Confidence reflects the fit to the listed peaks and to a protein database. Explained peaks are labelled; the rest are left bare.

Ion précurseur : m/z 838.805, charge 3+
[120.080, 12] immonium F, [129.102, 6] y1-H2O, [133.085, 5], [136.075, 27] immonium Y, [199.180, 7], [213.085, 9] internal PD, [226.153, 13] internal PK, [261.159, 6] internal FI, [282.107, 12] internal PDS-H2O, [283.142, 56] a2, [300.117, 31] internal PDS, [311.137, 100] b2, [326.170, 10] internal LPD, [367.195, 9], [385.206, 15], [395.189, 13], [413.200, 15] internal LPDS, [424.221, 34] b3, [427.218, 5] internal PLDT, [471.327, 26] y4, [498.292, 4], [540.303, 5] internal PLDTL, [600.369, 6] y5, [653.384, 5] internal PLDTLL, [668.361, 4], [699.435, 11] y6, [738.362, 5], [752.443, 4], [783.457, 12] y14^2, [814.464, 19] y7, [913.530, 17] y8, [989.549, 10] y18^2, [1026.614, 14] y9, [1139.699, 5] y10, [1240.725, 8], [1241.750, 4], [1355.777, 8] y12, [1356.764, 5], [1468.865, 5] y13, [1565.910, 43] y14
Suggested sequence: YFILPDSLPLDTLLVDVEPKVK
Match probability: 0.99
Other possibilities: none close
Molecular formula: C120H192N24O34
Calculated monoisotopic mass: 2513.4033 Da
Intensity explained: 86%
Protein's organism: Homo sapiens
Precursor neutral mass: 2513.393 Da
Order not shown by the fragments: Y1-F2, P5-L8, D11-T12, P19-K22

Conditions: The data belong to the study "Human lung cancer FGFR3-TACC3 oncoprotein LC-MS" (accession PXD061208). Sample: Homo sapiens. Sample conditions: strain: A549; material: cell lysate immunoprecipitate; extract: anti-FLAG immunoprecipitation. Digestion of the proteins employed trypsin. Instrument: Orbitrap Exploris 480; fragmentation: HCD.